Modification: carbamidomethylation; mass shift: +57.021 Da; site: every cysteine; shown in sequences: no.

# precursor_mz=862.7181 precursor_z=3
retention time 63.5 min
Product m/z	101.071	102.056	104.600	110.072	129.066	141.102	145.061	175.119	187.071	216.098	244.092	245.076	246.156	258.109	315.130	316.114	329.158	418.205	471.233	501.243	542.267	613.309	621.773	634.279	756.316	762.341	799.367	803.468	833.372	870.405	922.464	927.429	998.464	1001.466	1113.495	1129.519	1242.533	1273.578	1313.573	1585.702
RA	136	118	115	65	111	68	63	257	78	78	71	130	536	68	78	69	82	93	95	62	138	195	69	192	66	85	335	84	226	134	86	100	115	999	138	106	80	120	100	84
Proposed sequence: RGDAAAAGEAGADEAGSQPAAQSEGDAR (confident)
Theoretical neutral mass: 2585.1338 Da | Mass error: -0.5 ppm | Share of listed intensity explained: 92% | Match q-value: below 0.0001 | Protein's organism: Bordetella bronchiseptica
Annotated peaks: 175.119: y1; 246.156: y2; 418.205: y4; 634.279: y6; 762.341: y7; 833.372: y8; 1001.466: y10; 501.243: y10^2+; 1129.519: y11; 1273.578: y13; 329.158: b3; 471.233: b5; 542.267: b6; 613.309: b7; 799.367: b9; 870.405: b10; 927.429: b11; 998.464: b12; 1113.495: b13; 1242.533: b14; 621.773: b14^2+; 1313.573: b15; 1585.702: b18; 129.066: internal-AG; 145.061: internal-GS; 187.071: internal-DA; 216.098: internal-SQ; 244.092: internal-GDA; 245.076: internal-DE; 258.109: internal-DAA; 315.130: internal-GDAA; 316.114: internal-ADE; 101.071: immonium Q; 102.056: immonium E

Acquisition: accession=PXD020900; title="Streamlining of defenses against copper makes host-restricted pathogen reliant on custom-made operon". Sample species: Bordetella bronchiseptica. Conditions of this sample: material: cells; medium: Stainer-Scholte medium. The protein sample was treated with trypsin for digestion. MS used: Q Exactive.